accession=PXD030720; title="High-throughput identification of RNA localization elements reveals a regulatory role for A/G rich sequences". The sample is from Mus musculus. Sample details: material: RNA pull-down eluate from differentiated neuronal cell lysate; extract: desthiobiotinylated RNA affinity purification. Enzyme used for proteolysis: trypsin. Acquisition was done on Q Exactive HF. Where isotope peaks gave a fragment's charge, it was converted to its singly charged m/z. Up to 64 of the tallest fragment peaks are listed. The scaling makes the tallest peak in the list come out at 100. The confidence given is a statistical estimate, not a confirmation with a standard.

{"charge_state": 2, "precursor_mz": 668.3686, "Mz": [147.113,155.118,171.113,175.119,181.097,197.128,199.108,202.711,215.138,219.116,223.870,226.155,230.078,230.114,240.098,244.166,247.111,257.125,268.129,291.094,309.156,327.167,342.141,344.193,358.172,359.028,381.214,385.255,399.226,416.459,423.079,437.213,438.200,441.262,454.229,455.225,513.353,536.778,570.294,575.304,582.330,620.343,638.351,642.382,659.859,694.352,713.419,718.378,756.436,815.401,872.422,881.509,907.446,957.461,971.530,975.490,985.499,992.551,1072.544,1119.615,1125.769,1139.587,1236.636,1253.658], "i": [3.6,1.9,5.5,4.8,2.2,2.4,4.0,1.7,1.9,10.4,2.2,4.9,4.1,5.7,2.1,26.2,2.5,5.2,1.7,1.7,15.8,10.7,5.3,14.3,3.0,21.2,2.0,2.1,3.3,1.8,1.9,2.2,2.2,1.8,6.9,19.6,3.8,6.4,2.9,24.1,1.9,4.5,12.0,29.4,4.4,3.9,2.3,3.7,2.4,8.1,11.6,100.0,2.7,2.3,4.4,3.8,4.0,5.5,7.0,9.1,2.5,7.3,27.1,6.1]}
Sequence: PTQQPAAPTSLPK (prob. 99%)
Mass error: +2.4 ppm
Intensity explained: 53%
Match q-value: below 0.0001
Source protein: Isoform 2 of Translation initiation factor eIF2B subunit delta (Eif2b4, Q61749-2)
Residues whose order the peaks leave open: P1-T2, P5-A6, P8-L11
Fragment assignments:
147.113 → y1
244.166 → y2
642.382 → y6
713.419 → y7
881.509 → y9
441.262 → y9^2+
199.108 → b2
327.167 → b3
455.225 → b4
694.352 → b7
226.155 → y2-H2O
992.551 → y10-NH3
1119.615 → y11-H2O
181.097 → b2-H2O
309.156 → b3-H2O
437.213 → b4-H2O
438.200 → b4-NH3
171.113 → a2
659.859 → p-NH3^2+
230.114 → TQ internal
257.125 → QQ internal
358.172 → TQQ internal
399.226 → PTSL internal